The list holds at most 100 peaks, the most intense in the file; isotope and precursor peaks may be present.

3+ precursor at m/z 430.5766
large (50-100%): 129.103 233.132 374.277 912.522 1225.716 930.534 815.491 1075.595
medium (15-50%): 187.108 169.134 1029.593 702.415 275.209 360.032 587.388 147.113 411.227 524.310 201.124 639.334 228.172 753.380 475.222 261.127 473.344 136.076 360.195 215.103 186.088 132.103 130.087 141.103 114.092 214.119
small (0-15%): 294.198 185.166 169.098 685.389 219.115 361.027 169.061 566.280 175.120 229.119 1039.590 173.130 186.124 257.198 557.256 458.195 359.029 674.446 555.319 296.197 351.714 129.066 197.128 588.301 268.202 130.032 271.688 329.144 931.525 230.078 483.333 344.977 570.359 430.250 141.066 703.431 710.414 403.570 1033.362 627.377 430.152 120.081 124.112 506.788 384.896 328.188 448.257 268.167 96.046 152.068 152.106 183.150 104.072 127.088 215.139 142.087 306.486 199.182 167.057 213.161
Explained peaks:
147.113 → y1 +K
275.209 → y2 +K
374.277 → y3 +V
473.344 → y4 +V
587.388 → y5 +N
294.198 → y5^2+
702.415 → y6 +D
351.714 → y6^2+
815.491 → y7 +L
930.534 → y8 +D
1029.593 → y9 +V
261.127 → b2 +M[Oxidation]I
360.195 → b3 +V
475.222 → b4 +D
588.301 → b5 +L
129.103 → y1-18
130.087 → y1-17
257.198 → y2-18
570.359 → y5-17
685.389 → y6-17
912.522 → y8-18
506.788 → y9-17^2+
197.128 → b2-64
296.197 → b3-64
411.227 → b4-64
524.310 → b5-64
639.334 → b6-64
753.380 → b7-64
233.132 → a2
185.166 → internal IV-28
186.124 → internal NV-28
187.108 → internal VD-28
201.124 → internal DL-28
213.161 → internal IV
214.119 → internal NV
215.103 → internal VD
228.172 → internal VK
229.119 → internal DL
230.078 → internal DN
328.188 → internal IVD
329.144 → internal DNV
Interpretation: M[Oxidation]IVDLDNVVKK
Certainty: 0.99
Modifications: oxidation on M1; Molecular formula: C56H100N14O18S; Precursor mass error: +1.5 ppm; Matched intensity: 68%; Cleavages seen: 9 of 10; Protein match: MICOS complex subunit MIC60 (IMMT, Q16891); Protein positions: 334-344; Taxon: Homo sapiens; Precursor neutral mass: 1288.708 Da

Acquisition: organism=Homo sapiens. Conditions of this sample: extract: MHC class I immunoprecipitated peptides. These peptides were analyzed without prior protease digestion. Run on orbitrap.